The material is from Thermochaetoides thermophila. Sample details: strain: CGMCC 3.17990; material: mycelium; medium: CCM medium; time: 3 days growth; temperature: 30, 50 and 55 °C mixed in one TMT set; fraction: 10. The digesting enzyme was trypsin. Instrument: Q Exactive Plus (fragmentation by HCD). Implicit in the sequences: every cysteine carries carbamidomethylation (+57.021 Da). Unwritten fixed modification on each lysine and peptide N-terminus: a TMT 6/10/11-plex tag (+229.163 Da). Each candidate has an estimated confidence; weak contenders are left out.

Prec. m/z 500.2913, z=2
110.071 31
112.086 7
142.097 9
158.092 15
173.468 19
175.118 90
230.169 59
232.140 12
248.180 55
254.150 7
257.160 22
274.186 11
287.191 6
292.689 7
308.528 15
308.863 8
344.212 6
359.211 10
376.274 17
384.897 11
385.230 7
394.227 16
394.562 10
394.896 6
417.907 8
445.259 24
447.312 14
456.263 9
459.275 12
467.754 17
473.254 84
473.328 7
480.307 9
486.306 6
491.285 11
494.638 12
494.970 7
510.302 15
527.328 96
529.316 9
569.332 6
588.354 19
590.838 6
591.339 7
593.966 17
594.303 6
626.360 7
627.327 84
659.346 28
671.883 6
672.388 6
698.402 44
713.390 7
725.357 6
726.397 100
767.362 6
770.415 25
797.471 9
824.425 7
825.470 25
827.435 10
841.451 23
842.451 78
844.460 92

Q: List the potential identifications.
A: GGEPGVVR [confident, 99%]

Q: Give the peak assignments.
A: 112.086 -> Imm-R-17, 158.092 -> y1-17, 175.118 -> y1, 230.169 -> cleaved tag, 254.150 -> internal PGV, 257.160 -> y2-17, 274.186 -> y2, 287.191 -> b1, 344.212 -> b2, 445.259 -> a3, 473.254 -> b3, 491.285 -> p-18^2, 510.302 -> y5-17, 527.328 -> y5, 627.327 -> b5, 698.402 -> a6, 713.390 -> y7, 726.397 -> b6, 797.471 -> a7, 825.470 -> b7

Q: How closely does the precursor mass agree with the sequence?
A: Theoretical m/z = 500.2929, thus error = -3.1 ppm.

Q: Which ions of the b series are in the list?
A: b1, b2, b3, b5, b6 and b7.

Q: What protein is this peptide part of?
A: Translation initiation factor IF-2, mitochondrial (CTHT_0017450, G0S2J5, Chaetomium thermophilum), residues 480 to 487.

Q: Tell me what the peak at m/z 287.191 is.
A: m/z 287.191 is labelled b1, which refers to the first residue (G), charge 1+.